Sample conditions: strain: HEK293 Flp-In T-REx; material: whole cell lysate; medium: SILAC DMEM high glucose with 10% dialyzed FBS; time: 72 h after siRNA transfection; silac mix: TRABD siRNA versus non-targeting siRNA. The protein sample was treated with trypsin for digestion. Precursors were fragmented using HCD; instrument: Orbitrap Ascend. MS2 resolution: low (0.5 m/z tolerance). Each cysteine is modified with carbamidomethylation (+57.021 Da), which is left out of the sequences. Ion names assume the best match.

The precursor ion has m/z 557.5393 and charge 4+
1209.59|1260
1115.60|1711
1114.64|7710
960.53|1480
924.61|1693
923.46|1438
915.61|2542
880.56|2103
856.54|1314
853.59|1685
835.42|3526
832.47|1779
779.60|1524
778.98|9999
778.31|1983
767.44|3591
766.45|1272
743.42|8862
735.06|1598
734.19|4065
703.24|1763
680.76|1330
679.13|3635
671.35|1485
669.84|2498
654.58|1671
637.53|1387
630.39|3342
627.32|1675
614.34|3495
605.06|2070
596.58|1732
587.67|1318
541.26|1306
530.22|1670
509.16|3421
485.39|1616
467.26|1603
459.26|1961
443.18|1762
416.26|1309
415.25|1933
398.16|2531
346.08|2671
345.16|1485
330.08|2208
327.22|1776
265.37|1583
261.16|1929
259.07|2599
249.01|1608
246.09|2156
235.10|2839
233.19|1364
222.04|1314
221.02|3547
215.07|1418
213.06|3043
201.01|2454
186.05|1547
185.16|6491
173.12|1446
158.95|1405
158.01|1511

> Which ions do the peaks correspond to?
y5 (630.39), y6 (767.44), y7 (880.56), y9 (1114.64), y10²⁺ (614.34), y11²⁺ (679.13), y12²⁺ (743.42), y13²⁺ (778.98), y15²⁺ (915.61), b2 (213.06), b3 (327.22), b4 (398.16), b6 (671.35), a2 (185.16), b5-NH3 or y4-H2O (541.26), y14²⁺ or b15²⁺ (835.42), y9 iso1 (1115.60)

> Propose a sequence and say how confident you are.
LVNACLAEELPHIHAFEQK[+8.0142] - 99%

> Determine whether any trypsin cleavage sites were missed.
The peptide contains none.

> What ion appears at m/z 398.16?
Identity of m/z 398.16: b4 - the first 4 residues (LVNA), charge 1+.

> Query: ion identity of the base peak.
The signal at m/z 778.98 corresponds to y13²⁺, namely the last 13 residues (AEELPHIHAFEQK), charge 2+.